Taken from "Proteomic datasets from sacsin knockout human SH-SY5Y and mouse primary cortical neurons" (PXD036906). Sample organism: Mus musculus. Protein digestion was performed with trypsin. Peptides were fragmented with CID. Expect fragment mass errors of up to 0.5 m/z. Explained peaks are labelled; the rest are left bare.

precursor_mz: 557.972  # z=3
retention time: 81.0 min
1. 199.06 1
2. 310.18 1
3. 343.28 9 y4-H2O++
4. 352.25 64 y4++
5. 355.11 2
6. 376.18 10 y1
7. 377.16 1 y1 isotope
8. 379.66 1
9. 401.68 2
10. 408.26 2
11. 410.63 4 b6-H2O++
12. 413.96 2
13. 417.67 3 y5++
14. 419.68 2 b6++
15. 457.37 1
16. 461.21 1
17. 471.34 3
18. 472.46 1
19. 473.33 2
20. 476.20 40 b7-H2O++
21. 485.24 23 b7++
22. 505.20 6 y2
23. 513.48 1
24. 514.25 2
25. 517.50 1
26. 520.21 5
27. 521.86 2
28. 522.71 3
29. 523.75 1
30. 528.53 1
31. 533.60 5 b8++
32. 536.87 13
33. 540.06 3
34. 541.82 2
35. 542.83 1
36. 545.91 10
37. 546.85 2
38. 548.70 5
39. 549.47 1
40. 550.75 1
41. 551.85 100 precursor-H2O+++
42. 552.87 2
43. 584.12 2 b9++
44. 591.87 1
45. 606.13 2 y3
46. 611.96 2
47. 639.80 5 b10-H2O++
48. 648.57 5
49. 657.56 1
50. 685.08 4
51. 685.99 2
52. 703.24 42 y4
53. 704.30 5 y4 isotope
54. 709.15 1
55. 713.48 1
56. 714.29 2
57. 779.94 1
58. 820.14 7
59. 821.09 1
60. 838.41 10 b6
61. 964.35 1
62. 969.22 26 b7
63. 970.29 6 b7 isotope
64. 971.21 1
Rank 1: [TMT6plex]-TVSFSSMPTEK[TMT6plex]
Estimated confidence: almost certain, 99%
Next best: none
Calculated mass: 1670.8955 Da
Explained intensity: 78%
Backbone bonds with an ion: 5 of 10
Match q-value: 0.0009
Protein match: Inactive phospholipase C-like protein 2 (Plcl2, Q8K394)
Measured neutral mass: 1670.894 Da
Order not shown by the fragments: T1-S6